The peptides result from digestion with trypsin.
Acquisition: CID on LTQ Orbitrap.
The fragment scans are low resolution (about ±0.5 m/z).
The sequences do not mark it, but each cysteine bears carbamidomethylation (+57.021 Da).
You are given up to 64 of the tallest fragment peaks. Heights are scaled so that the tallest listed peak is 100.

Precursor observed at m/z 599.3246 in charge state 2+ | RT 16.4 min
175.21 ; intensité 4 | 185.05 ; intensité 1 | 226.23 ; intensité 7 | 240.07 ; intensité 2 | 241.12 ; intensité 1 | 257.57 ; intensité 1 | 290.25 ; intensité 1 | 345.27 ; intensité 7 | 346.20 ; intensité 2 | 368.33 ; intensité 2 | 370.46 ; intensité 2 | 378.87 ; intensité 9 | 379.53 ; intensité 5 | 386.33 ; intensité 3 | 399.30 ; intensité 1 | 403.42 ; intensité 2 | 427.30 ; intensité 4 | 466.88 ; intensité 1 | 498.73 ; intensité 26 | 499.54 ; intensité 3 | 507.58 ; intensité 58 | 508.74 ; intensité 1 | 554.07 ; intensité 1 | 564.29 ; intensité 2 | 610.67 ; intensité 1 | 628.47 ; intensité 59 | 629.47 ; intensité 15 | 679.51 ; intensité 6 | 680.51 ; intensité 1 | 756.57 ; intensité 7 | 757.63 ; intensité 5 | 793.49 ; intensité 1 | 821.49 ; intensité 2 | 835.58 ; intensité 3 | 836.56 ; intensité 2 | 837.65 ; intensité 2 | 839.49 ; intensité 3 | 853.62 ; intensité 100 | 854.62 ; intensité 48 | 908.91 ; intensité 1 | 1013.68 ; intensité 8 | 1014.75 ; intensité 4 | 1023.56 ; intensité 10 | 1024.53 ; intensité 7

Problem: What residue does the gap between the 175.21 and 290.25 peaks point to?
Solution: The gap comes to 115.04. The residue that fits is aspartate (D), residue mass 115.03.

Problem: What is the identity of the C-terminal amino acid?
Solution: R = arginine.

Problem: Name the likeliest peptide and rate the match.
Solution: ALCPKPQIDR
Match probability: 0.99

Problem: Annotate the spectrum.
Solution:
175.21: y1
290.25: y2
345.27: b3
378.87: y6^2
386.33: y3-17
427.30: y7^2
498.73: y8-18^2 or y8-17^2
507.58: y8^2
628.47: y5
629.47: y5 isotope
756.57: y6
835.58: y7-18
853.62: y7
854.62: y7 isotope
1013.68: y8
1014.75: y8 isotope
1023.56: b9
1024.53: b9 isotope

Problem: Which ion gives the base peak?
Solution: The peak at m/z 853.62 is the ion y7, which here means the last 7 residues (PKPQIDR), charge 1+.

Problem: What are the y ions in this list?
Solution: y1, y2, y5, y6, y7 and y8.

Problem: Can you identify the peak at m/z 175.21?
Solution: The ion y1 gives the peak at m/z 175.21; it corresponds to the last residue (R), charge 1+.

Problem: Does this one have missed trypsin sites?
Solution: There are none.